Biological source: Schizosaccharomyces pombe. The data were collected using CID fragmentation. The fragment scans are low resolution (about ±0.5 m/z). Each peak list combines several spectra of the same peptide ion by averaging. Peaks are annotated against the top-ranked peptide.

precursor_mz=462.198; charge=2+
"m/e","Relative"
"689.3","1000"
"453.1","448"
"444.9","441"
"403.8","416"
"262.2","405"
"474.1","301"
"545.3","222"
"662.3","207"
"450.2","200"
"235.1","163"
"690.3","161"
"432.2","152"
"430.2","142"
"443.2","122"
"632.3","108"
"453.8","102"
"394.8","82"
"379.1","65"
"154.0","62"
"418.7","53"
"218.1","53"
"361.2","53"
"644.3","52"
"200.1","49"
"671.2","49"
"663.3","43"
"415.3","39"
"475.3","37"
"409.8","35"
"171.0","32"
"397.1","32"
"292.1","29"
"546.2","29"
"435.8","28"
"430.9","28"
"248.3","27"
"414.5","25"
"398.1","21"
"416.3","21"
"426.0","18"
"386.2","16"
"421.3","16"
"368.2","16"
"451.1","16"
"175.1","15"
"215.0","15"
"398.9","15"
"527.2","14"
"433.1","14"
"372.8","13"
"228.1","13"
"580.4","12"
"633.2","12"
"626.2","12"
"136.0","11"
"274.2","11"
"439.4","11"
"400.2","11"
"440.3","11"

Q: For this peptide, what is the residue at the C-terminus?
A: Arginine [R].

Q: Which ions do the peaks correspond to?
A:
| m/z | ion |
|---|---|
| 218.1 | b2-NH3 |
| 235.1 | b2 |
| 262.2 | y2 |
| 292.1 | b3 |
| 361.2 | b4-H2O |
| 379.1 | b4 |
| 418.7 | y8++ |
| 432.2 | b5-H2O |
| 433.1 | b5-H2O iso1 |
| 450.2 | b5 |
| 451.1 | b5 iso1 |
| 453.1 | parent-H2O++ |
| 474.1 | y4 |
| 475.3 | y4 iso1 |
| 545.3 | y5 |
| 546.2 | y5 iso1 |
| 632.3 | y6 |
| 633.2 | y6 iso1 |
| 644.3 | b7-H2O |
| 662.3 | b7 |
| 663.3 | b7 iso1 |
| 689.3 | y7 |
| 690.3 | y7 iso1 |

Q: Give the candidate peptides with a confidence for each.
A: SM(+15.99)GSAPDSR
Estimated probability: 99%
Next best: none in contention

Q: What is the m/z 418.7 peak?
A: m/z 418.7 is identified as y8++, representing the last 8 residues (MGSAPDSR), charge 2+.

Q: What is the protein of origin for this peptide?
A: Uncharacterized helicase C694.02 (SPAC694.02, Q9P7T8), residues 723 to 731.

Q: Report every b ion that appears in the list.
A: b2, b3, b4, b5 and b7.

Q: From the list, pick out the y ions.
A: y2, y4, y5, y6, y7 and y8.